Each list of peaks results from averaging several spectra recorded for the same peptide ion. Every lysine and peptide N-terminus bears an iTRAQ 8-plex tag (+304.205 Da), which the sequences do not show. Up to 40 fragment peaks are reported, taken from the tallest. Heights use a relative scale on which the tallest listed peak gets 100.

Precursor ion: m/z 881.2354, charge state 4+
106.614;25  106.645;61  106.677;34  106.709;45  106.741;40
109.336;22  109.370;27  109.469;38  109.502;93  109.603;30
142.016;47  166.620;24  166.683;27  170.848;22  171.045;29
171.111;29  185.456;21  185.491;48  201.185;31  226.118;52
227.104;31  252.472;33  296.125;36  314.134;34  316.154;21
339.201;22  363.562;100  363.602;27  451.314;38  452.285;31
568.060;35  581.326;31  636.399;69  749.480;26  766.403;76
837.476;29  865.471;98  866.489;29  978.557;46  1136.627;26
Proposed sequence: FEQGVIGTPQLTDSIEIPESVEVLGQK
Chance of being right: 0.90
Backbone bonds with an ion: 9 of 26 | Protein's organism: Arabidopsis thaliana | Stretches of unproven order: Q3-G4, G7-T8, P9-V23, G25-Q26
Matched peaks: 296.125 [internal PES-H2O]; 314.134 [internal PES]; 316.154 [internal DSI]; 339.201 [internal PQL]; 451.314 [y1+]; 452.285 [b1+]; 581.326 [b2+]; 636.399 [y3+]; 749.480 [y4+]; 766.403 [b4+]; 837.476 [a5+]; 865.471 [b5+]; 866.489 [b5+ iso1]; 978.557 [b6+]; 1136.627 [b8+]

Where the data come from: Source organism: Arabidopsis thaliana. Precursor fragmentation: HCD.